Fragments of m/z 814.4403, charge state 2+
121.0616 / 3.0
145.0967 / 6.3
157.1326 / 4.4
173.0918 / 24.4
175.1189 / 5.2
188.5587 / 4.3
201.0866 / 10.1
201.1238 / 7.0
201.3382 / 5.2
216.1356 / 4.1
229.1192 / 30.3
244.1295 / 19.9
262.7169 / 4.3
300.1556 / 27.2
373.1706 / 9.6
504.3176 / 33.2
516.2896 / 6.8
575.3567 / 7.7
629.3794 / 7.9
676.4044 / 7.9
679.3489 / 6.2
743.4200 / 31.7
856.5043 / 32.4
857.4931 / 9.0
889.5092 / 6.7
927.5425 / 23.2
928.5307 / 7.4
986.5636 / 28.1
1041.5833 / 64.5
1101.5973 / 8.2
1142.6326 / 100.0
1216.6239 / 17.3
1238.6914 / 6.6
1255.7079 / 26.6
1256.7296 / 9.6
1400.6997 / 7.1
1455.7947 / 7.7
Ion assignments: 1142.6326 y10; 1041.5833 y9; 856.5043 y7; 743.4200 y6; 1255.7079 y11; 173.0918 b2; 927.5425 y8; 244.1295 b3; 201.0866 internal AE; 373.1706 b4; 629.3794 y5; 1455.7947 y13; 516.2896 y4; 1238.6914 y11-NH3; 145.0967 a2; 175.1189 y1; 216.1356 a3
Assignment: TAAELTNALNLNNLR (99%)
Mods: none
Organism: Spodoptera frugiperda
Precursor neutral mass: 1626.866 Da
Specificity: one end was not made by the enzyme
Order not fixed by the main ion series: T1-A2, N12-L14

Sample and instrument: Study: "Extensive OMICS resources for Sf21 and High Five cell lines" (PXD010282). Organisms in this study: Spodoptera frugiperda and Trichoplusia ni. Experimental condition: strain: High Five; material: cells; extract: tryptic peptides, high pH reversed-phase prefractionated; method: MaxQuant Andromeda peak list, HCD FTMS. For digestion, trypsin was used. Where isotope peaks gave a fragment's charge, it was converted to its singly charged m/z.